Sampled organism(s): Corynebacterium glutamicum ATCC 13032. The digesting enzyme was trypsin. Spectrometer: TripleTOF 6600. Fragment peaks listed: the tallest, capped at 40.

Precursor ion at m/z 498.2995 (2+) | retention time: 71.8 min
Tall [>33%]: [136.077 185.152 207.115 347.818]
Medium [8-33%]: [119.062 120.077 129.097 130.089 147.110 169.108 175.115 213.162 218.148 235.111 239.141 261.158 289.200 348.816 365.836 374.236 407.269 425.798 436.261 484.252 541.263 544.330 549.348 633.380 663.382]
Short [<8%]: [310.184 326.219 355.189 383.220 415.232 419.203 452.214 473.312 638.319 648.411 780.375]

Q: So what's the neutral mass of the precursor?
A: Subtract 1.00728 from the m/z and multiply the result by 2: 994.584 Da.

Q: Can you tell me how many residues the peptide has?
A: 9 residues long.

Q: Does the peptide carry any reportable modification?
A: None.

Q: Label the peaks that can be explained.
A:
147.11,y1
218.15,y2
436.26,y4
549.35,y5
648.41,y6
235.11,b2
130.09,y1-17
207.12,a2
136.08,Imm-Y

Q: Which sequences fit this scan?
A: YALVIFAAK 99%

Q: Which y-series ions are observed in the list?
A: y1, y2, y4, y5 and y6.

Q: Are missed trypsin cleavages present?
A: No missed cleavages.